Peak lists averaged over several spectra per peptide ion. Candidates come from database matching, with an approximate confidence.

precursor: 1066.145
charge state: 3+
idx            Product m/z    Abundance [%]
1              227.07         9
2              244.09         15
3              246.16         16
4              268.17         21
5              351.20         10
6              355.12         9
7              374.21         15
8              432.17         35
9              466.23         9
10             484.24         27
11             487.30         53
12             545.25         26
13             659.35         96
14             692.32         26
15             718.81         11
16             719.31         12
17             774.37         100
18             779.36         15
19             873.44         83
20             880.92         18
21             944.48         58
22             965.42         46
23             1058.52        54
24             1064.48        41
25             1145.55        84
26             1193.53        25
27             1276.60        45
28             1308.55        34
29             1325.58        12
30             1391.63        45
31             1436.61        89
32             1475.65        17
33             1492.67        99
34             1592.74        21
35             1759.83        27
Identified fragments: 246.16 -> y2 +AR, 374.21 -> y3 +Q, 487.30 -> y4 +L, 659.35 -> y6 +GD, 774.37 -> y7 +D, 873.44 -> y8 +V, 944.48 -> y9 +A, 1058.52 -> y10 +N, 1145.55 -> y11 +S, 1276.60 -> y12 +M, 1391.63 -> y13 +D, 1492.67 -> y14 +T, 1759.83 -> y17 +PAV, 432.17 -> b3 +YMH, 545.25 -> b4 +L, 692.32 -> b5 +F, 779.36 -> b6 +S, 965.42 -> b8 +GE, 1064.48 -> b9 +V, 1193.53 -> b10 +E, 1308.55 -> b11 +D, 719.31 -> b12++ +Q(deam), 1475.65 -> y14-NH3, 268.17 -> internal PAV, 484.24 -> internal PAVTD
Assignment: YMHLFSGEVEDQ(deam)PAVTDMSNAVDGDLQAR
P(correct): 99%
Modified residues: deamidation on Q12 | Calculated monoisotopic mass: 3195.4125 Da | Species: Escherichia coli

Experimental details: Species: Escherichia coli. Ion dissociation was performed by HCD.